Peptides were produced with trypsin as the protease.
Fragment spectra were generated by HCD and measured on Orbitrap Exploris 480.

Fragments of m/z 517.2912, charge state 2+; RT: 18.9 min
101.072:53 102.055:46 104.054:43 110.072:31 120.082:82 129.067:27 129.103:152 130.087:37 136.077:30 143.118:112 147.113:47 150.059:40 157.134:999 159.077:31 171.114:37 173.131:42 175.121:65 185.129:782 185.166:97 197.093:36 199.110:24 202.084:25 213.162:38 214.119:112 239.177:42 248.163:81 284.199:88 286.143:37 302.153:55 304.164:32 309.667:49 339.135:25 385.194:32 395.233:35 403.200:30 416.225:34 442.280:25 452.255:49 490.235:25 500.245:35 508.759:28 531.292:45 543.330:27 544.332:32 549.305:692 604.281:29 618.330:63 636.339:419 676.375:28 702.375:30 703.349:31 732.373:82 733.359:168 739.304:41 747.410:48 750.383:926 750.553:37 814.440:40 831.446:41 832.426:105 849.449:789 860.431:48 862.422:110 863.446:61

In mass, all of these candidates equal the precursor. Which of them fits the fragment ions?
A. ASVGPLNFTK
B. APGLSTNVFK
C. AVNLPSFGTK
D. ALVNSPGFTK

It is D, ALVNSPGFTK. Matched b and y ions stand at 4 for A, 1 for B, 6 for C and 10 for D.

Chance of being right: 99%
Fragment ions:
ion	m/z
F immonium	120.082
y1-H2O	129.103
y1-NH3	130.087
y1	147.113
a2	157.134
b2	185.129
int(LV-CO)	185.166
int(NS)	202.084
int(LV)	213.162
int(VN)	214.119
y2	248.163
b3	284.199
int(PGF)	302.153
y6-H2O++	309.667
y3	395.233
int(PGFT)	403.200
y8-H2O++	416.225
y4	452.255
y5-H2O	531.292
y5	549.305
y6-H2O	618.330
y6	636.339
y7-H2O	732.373
y7-NH3	733.359
y7	750.383
y8-H2O	831.446
y8-NH3	832.426
y8	849.449